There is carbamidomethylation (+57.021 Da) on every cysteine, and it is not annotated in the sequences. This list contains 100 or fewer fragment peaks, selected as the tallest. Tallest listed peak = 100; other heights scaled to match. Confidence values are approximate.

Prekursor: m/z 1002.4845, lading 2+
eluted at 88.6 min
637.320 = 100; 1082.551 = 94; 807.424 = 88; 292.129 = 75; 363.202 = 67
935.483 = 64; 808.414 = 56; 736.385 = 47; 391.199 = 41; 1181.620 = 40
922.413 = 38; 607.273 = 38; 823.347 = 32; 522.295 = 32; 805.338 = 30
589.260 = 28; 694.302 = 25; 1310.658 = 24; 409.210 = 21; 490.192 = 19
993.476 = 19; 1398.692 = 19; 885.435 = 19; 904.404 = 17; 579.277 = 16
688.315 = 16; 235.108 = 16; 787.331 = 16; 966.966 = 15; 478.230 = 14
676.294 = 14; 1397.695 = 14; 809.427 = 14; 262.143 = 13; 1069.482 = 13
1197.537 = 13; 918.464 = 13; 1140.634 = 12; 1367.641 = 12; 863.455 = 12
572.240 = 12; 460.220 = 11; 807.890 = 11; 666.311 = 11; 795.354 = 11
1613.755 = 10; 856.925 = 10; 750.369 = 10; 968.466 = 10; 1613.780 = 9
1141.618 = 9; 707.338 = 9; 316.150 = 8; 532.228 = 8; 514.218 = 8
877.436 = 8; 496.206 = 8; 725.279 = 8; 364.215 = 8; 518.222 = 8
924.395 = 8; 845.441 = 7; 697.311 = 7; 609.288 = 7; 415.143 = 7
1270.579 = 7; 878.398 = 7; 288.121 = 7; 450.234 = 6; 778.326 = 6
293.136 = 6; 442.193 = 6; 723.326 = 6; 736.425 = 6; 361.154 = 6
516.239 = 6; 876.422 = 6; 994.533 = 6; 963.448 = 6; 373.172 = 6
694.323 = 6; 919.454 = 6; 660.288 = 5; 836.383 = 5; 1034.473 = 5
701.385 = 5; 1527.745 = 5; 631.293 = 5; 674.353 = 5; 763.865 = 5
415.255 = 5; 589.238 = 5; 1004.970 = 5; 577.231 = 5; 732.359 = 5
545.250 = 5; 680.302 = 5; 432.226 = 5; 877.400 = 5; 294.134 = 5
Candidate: AYGVSESEVFQAVDLFDK
P(correct): 99%
PTMs: none
Theoretical neutral mass: 2002.9524 Da
Measured neutral mass: 2002.954 Da
Labelled peaks:
* 262.143 = y2
* 409.210 = y3
* 522.295 = y4
* 637.320 = y5
* 736.385 = y6
* 807.424 = y7
* 935.483 = y8
* 1082.551 = y9
* 1181.620 = y10
* 1310.658 = y11
* 1397.695 = y12
* 763.865 = y13(2+)
* 1613.780 = y14
* 856.925 = y15(2+)
* 885.435 = y16(2+)
* 966.966 = y17(2+)
* 235.108 = b2
* 292.129 = b3
* 391.199 = b4
* 478.230 = b5
* 607.273 = b6
* 694.302 = b7
* 823.347 = b8
* 922.413 = b9
* 1069.482 = b10
* 1197.537 = b11
* 1367.641 = b13
* 918.464 = y8-NH3
* 876.422 = y16-H2O(2+)
* 460.220 = b5-H2O
* 589.260 = b6-H2O
* 676.294 = b7-H2O
* 805.338 = b8-H2O
* 904.404 = b9-H2O
* 363.202 = a4
* 450.234 = a5
* 579.277 = a6
* 666.311 = a7
* 795.354 = a8
* 993.476 = prec-H2O(2+)
* 316.150 = VSE internal
* 373.172 = GVSE internal
* 1398.692 = y12 iso1

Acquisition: In terms of species, the sample is from Adineta vaga. Proteolysis: trypsin. The mass spectrometer used for acquisition was timsTOF Pro.